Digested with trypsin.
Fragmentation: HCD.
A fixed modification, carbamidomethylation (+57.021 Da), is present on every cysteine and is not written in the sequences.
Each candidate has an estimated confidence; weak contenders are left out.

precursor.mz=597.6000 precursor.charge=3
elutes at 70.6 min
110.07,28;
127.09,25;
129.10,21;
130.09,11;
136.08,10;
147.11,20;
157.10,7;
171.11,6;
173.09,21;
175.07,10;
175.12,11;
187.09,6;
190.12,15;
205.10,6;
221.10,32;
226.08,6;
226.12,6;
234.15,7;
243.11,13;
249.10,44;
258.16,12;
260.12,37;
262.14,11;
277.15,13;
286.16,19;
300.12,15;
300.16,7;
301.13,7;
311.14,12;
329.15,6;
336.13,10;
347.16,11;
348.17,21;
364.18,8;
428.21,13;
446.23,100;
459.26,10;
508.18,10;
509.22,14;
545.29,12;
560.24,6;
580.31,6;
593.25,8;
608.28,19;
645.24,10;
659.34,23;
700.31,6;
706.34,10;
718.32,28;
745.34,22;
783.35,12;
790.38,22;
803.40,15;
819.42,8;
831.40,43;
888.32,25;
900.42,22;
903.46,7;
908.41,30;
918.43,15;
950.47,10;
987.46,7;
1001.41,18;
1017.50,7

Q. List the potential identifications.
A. (pyro)-QHSGDHENLMNVPSDK (0.99)

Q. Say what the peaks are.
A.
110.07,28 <immonium H>;
127.09,25 <unknown>;
129.10,21 <y1-H2O>;
130.09,11 <y1-NH3>;
136.08,10 <unknown>;
147.11,20 <y1>;
157.10,7 <unknown>;
171.11,6 <unknown>;
173.09,21 <unknown>;
175.07,10 <unknown>;
175.12,11 <unknown>;
187.09,6 <unknown>;
190.12,15 <unknown>;
205.10,6 <unknown>;
221.10,32 <a2>;
226.08,6 <unknown>;
226.12,6 <unknown>;
234.15,7 <unknown>;
243.11,13 <unknown>;
249.10,44 <b2>;
258.16,12 <unknown>;
260.12,37 <unknown>;
262.14,11 <y2>;
277.15,13 <unknown>;
286.16,19 <unknown>;
300.12,15 <PSD internal>;
300.16,7 <unknown>;
301.13,7 <unknown>;
311.14,12 <unknown>;
329.15,6 <unknown>;
336.13,10 <b3>;
347.16,11 <unknown>;
348.17,21 <unknown>;
364.18,8 <unknown>;
428.21,13 <y4-H2O>;
446.23,100 <y4>;
459.26,10 <unknown>;
508.18,10 <b5>;
509.22,14 <unknown>;
545.29,12 <y5>;
560.24,6 <unknown>;
580.31,6 <unknown>;
593.25,8 <unknown>;
608.28,19 <unknown>;
645.24,10 <b6>;
659.34,23 <y6>;
700.31,6 <unknown>;
706.34,10 <unknown>;
718.32,28 <unknown>;
745.34,22 <unknown>;
783.35,12 <unknown>;
790.38,22 <y7>;
803.40,15 <unknown>;
819.42,8 <unknown>;
831.40,43 <unknown>;
888.32,25 <b8>;
900.42,22 <unknown>;
903.46,7 <y8>;
908.41,30 <unknown>;
918.43,15 <unknown>;
950.47,10 <unknown>;
987.46,7 <unknown>;
1001.41,18 <b9>;
1017.50,7 <y9>
Probably mixed in: VWYHVCSSR [z=2] - y1 = 175.12; b2 = 286.16; y4 = 509.22; y5 = 608.28; y6 = 745.34; y7 = 908.41